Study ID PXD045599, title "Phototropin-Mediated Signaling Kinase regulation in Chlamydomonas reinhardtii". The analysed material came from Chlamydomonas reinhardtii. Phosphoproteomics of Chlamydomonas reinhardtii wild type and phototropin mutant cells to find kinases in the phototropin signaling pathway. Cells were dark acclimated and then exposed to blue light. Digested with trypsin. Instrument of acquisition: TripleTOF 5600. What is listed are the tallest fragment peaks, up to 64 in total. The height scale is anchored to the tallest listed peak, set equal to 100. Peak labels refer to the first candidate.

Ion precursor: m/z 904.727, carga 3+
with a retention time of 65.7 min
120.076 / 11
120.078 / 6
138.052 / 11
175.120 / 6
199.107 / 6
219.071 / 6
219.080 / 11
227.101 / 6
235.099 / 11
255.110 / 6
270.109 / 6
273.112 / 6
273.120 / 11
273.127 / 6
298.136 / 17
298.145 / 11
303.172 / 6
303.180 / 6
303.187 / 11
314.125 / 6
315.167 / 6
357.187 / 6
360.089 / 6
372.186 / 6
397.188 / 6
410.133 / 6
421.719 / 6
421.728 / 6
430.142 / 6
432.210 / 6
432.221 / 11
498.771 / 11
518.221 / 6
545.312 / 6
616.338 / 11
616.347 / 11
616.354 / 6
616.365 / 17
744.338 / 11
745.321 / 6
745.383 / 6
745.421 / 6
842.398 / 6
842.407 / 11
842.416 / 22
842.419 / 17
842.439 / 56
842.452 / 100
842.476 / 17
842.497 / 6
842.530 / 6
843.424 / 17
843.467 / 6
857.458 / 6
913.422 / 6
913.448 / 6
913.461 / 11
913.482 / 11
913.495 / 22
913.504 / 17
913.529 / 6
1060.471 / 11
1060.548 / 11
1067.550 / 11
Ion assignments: 175.120 -> y1 +R | 303.180 -> y2 +Q | 432.221 -> y3 +E | 545.312 -> y4 +L | 616.338 -> y5 +A | 745.383 -> y6 +E | 842.439 -> y7 +P | 421.719 -> y7 2+ | 913.482 -> y8 +A | 273.120 -> b3 +GSQ | 372.186 -> b4 +V | 1067.550 -> y10-CH4SO | 255.110 -> b3-H2O | 315.167 -> int(SQV) | 120.078 -> F immonium
Possible peptides: {"GSQVGDAEDEDDESFAM[+15.9949]APEALEQR": 0.90}
Elemental formula: C109H166N30O49S
Explained intensity: 23%